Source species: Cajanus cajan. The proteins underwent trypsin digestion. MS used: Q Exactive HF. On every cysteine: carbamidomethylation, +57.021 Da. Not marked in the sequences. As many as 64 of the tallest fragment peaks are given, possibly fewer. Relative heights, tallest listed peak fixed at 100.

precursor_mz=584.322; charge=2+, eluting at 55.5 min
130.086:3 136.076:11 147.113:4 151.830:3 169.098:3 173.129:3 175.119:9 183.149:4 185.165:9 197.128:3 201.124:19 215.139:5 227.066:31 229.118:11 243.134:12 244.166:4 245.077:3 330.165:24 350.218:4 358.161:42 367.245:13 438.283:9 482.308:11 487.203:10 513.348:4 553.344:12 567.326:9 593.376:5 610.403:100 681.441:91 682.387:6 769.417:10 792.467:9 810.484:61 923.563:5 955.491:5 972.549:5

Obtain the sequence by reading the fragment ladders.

The 2+ precursor at m/z 584.322 corresponds to a neutral mass of 1166.629 Da.

From the C-terminus, the y series, with water plus one proton (19.018) as its origin:
y1 147.113: +128.095 = K
y2 244.166: +97.053 = P
y4 513.348: +269.182 = possibly L/I + R (order not shown)
y5 610.403: +97.055 = P
y6 681.441: +71.038 = A
y7 810.484: +129.043 = E
y8 923.563: +113.079 = L/I
Between the last y ion and the whole peptide (MH+): 244.07 = possibly D + E, or M(+15.99) + P (order not shown)

b series (read from the N-terminus; start 1.007, a proton):
b2 245.077: +244.070 = possibly D + E, or M(+15.99) + P (order not shown)
b3 358.161: +113.084 = L/I
b4 487.203: +129.042 = E

Putting the steps together: (244.070 Da)LEAP(269.182 Da)PK. This is not a full sequence. Read L as L or I.

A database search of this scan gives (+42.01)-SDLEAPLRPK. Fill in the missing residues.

The gap of 244.070 is (+42.01)-SD, calculated 244.070.
The gap of 269.182 is LR, calculated 269.185.
Calculated mass 1166.630 Da; observed 1166.629 Da.

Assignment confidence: 99%
Fragment ions:
| m/z | ion |
|---|---|
| 610.403 | y(5) |
| 681.441 | y(6) |
| 810.484 | y(7) |
| 358.161 | b(3) |
| 227.066 | b(2)-H2O |
| 330.165 | a(3) |
| 201.124 | int(DL-CO) |
| 367.245 | int(PLR) |
| 243.134 | int(LE) |
| 229.118 | int(DL) |
| 487.203 | b(4) |
| 792.467 | y(7)-H2O |
| 438.283 | int(APLR) |
| 215.139 | int(LE-CO) |
| 923.563 | y(8) |
| 593.376 | y(5)-NH3 |
| 244.166 | y(2) |
| 513.348 | y(4) |
| 147.113 | y(1) |
| 245.077 | b(2) |
| 169.098 | int(AP) |
| 130.086 | y(1)-NH3 |